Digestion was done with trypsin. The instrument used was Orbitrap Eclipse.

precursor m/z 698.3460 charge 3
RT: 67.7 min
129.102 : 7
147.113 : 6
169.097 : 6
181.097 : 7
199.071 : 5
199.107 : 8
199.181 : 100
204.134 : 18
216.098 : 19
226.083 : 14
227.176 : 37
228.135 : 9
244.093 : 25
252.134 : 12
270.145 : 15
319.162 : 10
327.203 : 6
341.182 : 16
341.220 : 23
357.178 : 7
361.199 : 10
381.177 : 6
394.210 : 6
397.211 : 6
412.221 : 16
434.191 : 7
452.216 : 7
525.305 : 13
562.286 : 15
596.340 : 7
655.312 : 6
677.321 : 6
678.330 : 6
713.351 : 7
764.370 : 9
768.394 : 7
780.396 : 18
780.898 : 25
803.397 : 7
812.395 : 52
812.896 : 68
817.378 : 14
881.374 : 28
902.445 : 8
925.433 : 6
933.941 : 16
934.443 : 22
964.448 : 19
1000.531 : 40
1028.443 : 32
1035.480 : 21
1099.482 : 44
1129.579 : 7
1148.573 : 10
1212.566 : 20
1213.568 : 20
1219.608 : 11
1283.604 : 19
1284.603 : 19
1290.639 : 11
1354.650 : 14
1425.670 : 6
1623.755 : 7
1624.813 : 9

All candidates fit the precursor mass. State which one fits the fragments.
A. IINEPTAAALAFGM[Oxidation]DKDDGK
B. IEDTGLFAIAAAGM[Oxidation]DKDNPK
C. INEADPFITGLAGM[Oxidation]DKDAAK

Answer: A, IINEPTAAALAFGM[Oxidation]DKDDGK. Count the b and y ions that match: 19 for A, 2 for B and 3 for C.

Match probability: 99%
Matched peaks: 199.18 -> a2, 812.90 -> y16++ isotope, 812.40 -> y16++, 1099.48 -> y10, 227.18 -> b2, 1028.44 -> y9, 881.37 -> y8, 780.90 -> y16-CH4SO++ isotope, 244.09 -> internal-NE, 341.22 -> b3, 934.44 -> y18++ isotope, 1035.48 -> y10-CH4SO, 1213.57 -> y11 isotope, 1212.57 -> y11, 1284.60 -> y12 isotope, 1283.60 -> y12, 216.10 -> internal-NE-CO, 964.45 -> y9-CH4SO, 780.40 -> y16-CH4SO++, 204.13 -> y2, 933.94 -> y18++, 412.22 -> internal-PTAAA, 341.18 -> internal-PTAA, 270.15 -> internal-PTA, 562.29 -> y5, 817.38 -> y8-CH4SO, 1354.65 -> y13, 226.08 -> internal-NE-H2O, 525.31 -> internal-PTAAAL, 252.13 -> internal-PTA-H2O, 1219.61 -> y12-CH4SO, 1290.64 -> y13-CH4SO, 1148.57 -> y11-CH4SO, 319.16 -> y3, 228.14 -> internal-IN, 199.11 -> internal-PT, 129.10 -> y1-H2O, 713.35 -> y14++, 357.18 -> internal-INE, 1623.76 -> y16, 181.10 -> internal-PT-H2O, 434.19 -> y4, 803.40 -> y16-H2O++, 147.11 -> y1, 925.43 -> y18-NH3++, 327.20 -> internal-AAAL, 677.32 -> y6, 1425.67 -> y14